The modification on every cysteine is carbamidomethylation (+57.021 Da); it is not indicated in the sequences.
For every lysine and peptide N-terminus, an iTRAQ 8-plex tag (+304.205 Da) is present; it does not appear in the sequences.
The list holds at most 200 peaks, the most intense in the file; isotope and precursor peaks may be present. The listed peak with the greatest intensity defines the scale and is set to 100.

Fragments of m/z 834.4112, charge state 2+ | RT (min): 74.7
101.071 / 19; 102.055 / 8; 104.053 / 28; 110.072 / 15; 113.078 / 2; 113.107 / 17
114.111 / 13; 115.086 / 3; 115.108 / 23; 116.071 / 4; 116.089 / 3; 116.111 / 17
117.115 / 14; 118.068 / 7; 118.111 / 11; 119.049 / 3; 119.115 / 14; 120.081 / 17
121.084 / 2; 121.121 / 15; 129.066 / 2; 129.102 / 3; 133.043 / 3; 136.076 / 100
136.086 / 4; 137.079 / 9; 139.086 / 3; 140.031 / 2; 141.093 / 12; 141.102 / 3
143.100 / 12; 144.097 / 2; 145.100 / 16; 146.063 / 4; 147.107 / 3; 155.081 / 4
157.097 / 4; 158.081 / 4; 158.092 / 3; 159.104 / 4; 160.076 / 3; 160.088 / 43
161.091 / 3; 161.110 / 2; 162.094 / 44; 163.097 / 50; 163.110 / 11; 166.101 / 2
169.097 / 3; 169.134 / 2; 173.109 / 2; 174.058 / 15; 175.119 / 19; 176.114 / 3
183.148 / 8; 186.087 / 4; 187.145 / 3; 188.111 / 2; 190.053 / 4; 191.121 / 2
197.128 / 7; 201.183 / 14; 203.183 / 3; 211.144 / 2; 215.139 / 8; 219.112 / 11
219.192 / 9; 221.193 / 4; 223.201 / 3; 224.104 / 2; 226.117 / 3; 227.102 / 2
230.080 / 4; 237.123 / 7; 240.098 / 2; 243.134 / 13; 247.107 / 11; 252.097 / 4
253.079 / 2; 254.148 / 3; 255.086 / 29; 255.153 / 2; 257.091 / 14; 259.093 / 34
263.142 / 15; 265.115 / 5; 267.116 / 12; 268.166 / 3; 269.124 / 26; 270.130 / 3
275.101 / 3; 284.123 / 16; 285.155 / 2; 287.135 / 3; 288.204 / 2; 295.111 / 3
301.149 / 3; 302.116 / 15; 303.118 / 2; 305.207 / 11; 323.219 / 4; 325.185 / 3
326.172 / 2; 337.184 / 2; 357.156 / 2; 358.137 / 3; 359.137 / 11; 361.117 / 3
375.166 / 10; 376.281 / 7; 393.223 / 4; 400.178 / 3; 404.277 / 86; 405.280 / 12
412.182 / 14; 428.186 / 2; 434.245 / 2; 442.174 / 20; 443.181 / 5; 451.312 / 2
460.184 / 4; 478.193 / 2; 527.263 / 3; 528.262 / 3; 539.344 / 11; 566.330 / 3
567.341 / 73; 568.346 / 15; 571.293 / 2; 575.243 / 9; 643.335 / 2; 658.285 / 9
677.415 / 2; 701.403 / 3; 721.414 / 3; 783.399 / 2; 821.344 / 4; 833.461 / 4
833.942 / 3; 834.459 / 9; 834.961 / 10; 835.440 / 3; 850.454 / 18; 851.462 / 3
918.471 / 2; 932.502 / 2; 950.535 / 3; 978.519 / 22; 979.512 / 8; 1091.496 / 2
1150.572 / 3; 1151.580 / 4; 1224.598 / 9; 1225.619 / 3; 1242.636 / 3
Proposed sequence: VYPGEQYTYML
Estimated probability: 99%
Runners-up: none found
Modified residues: only the fixed ones | Molecular formula: C71[13C]7H114N15[15N]O22S | Theoretical neutral mass: 1666.8219 Da | Precursor error: -8.5 ppm | Matched intensity: 43% | Backbone bonds with an ion: 8 of 10 | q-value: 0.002 | Species: Homo sapiens
Ions assigned: 136.076 is immonium Y, 404.277 is b1, 567.341 is b2, 104.053 is immonium M, 115.108 is reporter ion, 978.519 is b6, 101.071 is immonium Q, 850.454 is b5, 113.107 is reporter ion, 116.111 is reporter ion, 284.123 is int. PGE, 121.121 is reporter ion, 568.346 is b2 13C, 263.142 is y2, 412.182 is int. PGEQ, 117.115 is reporter ion, 119.115 is reporter ion, 114.111 is reporter ion, 405.280 is b1 13C, 539.344 is a2, 118.111 is reporter ion, 137.079 is immonium Y 13C, 575.243 is int. PGEQY, 1224.598 is b8-H2O, 102.055 is immonium E, 376.281 is a1, 721.414 is b4, 1225.619 is b8-NH3, 851.462 is b5 13C, 1242.636 is b8, 527.263 is y4, 478.193 is int. GEQY

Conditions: Material from Homo sapiens was analysed. The protease here was trypsin. Acquisition instrument: Q Exactive.